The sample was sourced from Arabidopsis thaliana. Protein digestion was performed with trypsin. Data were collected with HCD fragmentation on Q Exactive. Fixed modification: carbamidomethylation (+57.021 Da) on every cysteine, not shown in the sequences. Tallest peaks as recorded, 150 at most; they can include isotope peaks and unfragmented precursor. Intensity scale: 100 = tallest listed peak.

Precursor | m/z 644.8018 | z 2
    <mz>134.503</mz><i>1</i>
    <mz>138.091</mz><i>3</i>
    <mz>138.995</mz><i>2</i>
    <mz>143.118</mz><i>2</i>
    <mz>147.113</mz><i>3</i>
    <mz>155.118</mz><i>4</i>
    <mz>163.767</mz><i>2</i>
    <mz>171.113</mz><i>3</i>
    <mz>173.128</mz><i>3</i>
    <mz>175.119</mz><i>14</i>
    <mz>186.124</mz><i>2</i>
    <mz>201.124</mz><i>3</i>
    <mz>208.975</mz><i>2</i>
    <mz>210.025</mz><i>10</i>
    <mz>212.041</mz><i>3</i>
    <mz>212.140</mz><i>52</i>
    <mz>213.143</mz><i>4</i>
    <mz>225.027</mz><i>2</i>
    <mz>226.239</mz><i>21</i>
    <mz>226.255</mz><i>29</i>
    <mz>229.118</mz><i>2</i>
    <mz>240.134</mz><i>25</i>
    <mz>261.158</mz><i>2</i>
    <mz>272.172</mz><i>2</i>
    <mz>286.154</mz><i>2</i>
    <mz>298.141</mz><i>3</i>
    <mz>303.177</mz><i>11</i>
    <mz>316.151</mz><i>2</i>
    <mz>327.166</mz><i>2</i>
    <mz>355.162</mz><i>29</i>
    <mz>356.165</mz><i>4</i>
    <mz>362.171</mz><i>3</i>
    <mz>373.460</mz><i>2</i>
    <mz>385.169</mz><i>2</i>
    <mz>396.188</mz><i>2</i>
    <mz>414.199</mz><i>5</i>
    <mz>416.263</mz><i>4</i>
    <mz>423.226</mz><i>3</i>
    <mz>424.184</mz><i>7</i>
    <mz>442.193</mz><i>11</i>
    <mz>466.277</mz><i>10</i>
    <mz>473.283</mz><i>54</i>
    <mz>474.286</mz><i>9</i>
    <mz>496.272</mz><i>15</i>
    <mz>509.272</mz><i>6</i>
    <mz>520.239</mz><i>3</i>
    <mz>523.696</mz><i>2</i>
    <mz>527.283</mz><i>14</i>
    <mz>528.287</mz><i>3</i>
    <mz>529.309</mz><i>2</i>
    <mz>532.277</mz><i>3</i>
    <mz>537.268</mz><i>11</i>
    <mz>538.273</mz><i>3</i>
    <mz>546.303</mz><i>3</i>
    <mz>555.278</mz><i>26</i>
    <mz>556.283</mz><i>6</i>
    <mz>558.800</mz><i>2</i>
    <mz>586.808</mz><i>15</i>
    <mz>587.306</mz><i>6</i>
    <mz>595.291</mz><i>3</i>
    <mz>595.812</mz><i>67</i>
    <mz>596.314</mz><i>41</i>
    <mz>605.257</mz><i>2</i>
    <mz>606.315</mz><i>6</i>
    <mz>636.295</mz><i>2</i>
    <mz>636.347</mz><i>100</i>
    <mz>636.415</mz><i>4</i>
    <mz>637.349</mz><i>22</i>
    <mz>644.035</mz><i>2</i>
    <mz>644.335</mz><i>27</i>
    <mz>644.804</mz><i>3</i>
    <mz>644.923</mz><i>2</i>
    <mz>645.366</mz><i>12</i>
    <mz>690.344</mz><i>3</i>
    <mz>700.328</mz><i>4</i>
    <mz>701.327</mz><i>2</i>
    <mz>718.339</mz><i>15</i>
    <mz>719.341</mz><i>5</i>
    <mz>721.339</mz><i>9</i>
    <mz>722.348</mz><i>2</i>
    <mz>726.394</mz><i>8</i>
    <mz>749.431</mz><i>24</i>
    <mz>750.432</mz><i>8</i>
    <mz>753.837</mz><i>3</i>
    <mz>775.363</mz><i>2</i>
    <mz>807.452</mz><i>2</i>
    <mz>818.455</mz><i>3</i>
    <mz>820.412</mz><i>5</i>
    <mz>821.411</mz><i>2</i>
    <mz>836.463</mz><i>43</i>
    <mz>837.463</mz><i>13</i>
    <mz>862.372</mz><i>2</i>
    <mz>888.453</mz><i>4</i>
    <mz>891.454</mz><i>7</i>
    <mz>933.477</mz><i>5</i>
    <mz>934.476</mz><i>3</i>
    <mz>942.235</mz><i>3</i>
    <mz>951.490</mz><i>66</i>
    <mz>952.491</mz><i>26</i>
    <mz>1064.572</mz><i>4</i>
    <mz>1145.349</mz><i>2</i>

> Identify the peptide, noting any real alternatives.
* GS[Phospho]IDSLYGLQR (near certain, 99%)

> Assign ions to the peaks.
{"143.12": "int GL-CO", "171.11": "int GL", "173.13": "int SL-CO", "175.12": "y1+", "201.12": "int SL", "225.03": "b2+", "229.12": "int ID", "240.13": "b3-H3PO4+", "286.15": "y2-NH3+", "298.14": "int IDS-H2O", "303.18": "y2+", "316.15": "int IDS", "355.16": "b4-H3PO4+", "356.17": "b4-H3PO4+ iso1", "416.26": "y3+", "442.19": "b5-H3PO4+", "473.28": "y4+", "474.29": "y4+ iso1", "555.28": "b6-H3PO4+", "556.28": "b6-H3PO4+ iso1", "595.81": "precursor-H3PO4++", "596.31": "precursor-H3PO4++ iso1", "636.35": "y5+", "637.35": "y5+ iso1", "644.80": "precursor++", "718.34": "b7-H3PO4+", "719.34": "b7-H3PO4+ iso1", "749.43": "y6+", "750.43": "y6+ iso1", "775.36": "b8-H3PO4+", "818.46": "y7-H2O+", "836.46": "y7+", "837.46": "y7+ iso1", "888.45": "b9-H3PO4+", "933.48": "y8-H2O+", "934.48": "y8-H2O+ iso1", "951.49": "y8+", "952.49": "y8+ iso1", "1064.57": "y9+"}

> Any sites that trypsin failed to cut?
Missed sites: 0.

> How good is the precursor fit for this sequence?
Error +2.3 ppm vs. calculated m/z 644.8003.

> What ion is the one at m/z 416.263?
The ion at m/z 416.263 is y3+, corresponding to the last 3 residues (LQR), charge 1+.

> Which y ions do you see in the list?
y1, y2, y3, y4, y5, y6, y7, y8 and y9.